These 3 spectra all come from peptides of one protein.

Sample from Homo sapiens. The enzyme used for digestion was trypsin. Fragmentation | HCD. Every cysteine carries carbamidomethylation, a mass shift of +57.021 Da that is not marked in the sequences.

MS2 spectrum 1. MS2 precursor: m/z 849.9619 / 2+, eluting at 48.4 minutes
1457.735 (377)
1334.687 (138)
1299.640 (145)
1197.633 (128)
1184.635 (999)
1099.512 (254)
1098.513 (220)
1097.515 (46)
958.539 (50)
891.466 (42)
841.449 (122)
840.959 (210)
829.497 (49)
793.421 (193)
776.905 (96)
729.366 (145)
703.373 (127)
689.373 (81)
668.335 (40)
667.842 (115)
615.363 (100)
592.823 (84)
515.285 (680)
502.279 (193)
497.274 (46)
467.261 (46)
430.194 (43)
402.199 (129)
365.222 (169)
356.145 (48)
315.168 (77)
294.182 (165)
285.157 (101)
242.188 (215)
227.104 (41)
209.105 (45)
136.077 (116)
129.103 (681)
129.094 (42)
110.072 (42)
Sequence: LKGTDPEETILHAFK (prob. 0.99)
Assignments: 294.182 is y2, 365.222 is y3, 502.279 is y4, 615.363 is y5, 829.497 is y7, 958.539 is y8, 1184.635 is y10, 592.823 is y10++, 1457.735 is y13, 729.366 is y13++, 793.421 is y14++, 242.188 is b2, 515.285 is b5, 1197.633 is b11, 1334.687 is b12, 703.373 is b13++, 776.905 is b14++, 129.103 is y1-H2O, 497.274 is b5-H2O, 840.959 is parent-H2O++, 841.449 is parent-NH3++, 209.105 is internal HA, 227.104 is internal PE, 356.145 is internal PEE, 402.199 is internal KGTD, 110.072 is imm(H)

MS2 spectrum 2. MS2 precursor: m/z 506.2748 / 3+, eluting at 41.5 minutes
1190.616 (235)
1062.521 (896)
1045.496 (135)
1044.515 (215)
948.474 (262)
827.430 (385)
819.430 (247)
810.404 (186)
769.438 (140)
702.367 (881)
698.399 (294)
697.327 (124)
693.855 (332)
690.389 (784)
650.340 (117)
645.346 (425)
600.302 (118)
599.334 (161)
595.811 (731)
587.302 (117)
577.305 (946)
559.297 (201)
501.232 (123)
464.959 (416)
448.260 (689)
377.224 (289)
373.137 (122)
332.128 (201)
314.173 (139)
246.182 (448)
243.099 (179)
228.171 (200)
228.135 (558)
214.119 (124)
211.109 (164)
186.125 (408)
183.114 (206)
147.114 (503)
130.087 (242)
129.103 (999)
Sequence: INVKNEELEAMVK (prob. 0.99)
Assignments: 147.114 is y1, 246.182 is y2, 377.224 is y3, 448.260 is y4, 577.305 is y5, 690.389 is y6, 819.430 is y7, 948.474 is y8, 1062.521 is y9, 1190.616 is y10, 595.811 is y10++, 645.346 is y11++, 702.367 is y12++, 228.135 is b2, 827.430 is b7, 129.103 is y1-H2O, 130.087 is y1-NH3, 228.171 is y2-H2O, 559.297 is y5-H2O, 1044.515 is y9-H2O, 1045.496 is y9-NH3, 587.302 is y10-NH3++, 693.855 is y12-NH3++, 211.109 is b2-NH3, 810.404 is b7-NH3, 186.125 is internal NV-CO, 214.119 is internal NV, 314.173 is internal LEA, 332.128 is internal EAM, 373.137 is internal NEE, 501.232 is internal KNEE

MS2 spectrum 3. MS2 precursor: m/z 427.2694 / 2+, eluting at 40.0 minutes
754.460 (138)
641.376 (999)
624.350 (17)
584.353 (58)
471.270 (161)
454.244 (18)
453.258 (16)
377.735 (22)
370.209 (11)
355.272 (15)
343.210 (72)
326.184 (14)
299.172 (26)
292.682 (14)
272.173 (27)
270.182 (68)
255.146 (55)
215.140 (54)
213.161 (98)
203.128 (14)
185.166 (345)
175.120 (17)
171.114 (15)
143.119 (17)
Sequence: VLGLQAPR (prob. 0.99)
Assignments: 175.120 is y1, 272.173 is y2, 343.210 is y3, 471.270 is y4, 584.353 is y5, 292.682 is y5++, 641.376 is y6, 754.460 is y7, 377.735 is y7++, 213.161 is b2, 270.182 is b3, 255.146 is y2-NH3, 326.184 is y3-NH3, 453.258 is y4-H2O, 454.244 is y4-NH3, 624.350 is y6-NH3, 185.166 is a2, 143.119 is internal LG-CO, 171.114 is internal LG, 299.172 is internal GLQ, 370.209 is internal GLQA

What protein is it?
Myosin regulatory light chain 10 (MYL10, Q9BUA6).

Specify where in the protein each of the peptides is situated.
VLGLQAPR (22-29), INVKNEELEAMVK (119-131), LKGTDPEETILHAFK (150-164).

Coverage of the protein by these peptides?
36 of 226 amino acid residues (16%).